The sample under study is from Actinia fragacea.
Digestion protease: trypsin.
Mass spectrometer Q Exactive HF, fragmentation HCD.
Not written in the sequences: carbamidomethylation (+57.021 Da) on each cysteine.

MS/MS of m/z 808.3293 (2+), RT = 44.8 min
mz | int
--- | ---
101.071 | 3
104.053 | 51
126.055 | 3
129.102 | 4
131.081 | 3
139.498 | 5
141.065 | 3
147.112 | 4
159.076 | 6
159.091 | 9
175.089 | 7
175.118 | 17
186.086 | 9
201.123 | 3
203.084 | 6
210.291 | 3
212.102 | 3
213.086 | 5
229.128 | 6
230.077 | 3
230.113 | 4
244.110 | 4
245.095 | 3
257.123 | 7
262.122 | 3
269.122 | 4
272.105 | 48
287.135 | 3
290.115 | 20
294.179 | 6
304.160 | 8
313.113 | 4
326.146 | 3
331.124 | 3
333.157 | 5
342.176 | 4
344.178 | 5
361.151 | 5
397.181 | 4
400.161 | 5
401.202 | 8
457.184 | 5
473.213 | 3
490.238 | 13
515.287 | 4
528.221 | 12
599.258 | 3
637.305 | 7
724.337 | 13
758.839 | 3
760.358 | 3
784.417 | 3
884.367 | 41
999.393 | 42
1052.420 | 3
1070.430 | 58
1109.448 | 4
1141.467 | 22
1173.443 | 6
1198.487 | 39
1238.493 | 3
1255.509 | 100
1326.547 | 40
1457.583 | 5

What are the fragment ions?
y_11	1255.509
y_8	1070.430
immonium M	104.053
b_3-H2O	272.105
y_7	999.393
y_6	884.367
y_12	1326.547
y_10	1198.487
y_9	1141.467
b_3	290.115
y_1	175.118
y_5	724.337
y_3	490.238
b_7-H2O	528.221
immonium W	159.091
AGG internal	186.086
y_2	304.160
AGGA internal	257.123
y_4	637.305
MA-CO internal	175.089
MA internal	203.084
b_2	159.076
b_4	361.151
y_13	1457.583
b_6-H2O	457.184
a_4	333.157
b_5-H2O	400.161
a_2	131.081
b_2-H2O	141.065
b_8-H2O	599.258
y_11-NH3	1238.493
y_2-NH3	287.135
a_3	262.122
y_8-H2O	1052.420
y_3-NH3	473.213

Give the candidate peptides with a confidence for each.
GTMAGGAADCSFWER - 99%

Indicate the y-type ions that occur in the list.
y1, y2, y3, y4, y5, y6, y7, y8, y9, y10, y11, y12 and y13.

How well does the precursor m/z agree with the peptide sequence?
The calculated m/z is 808.3350, so the error is -7.1 ppm.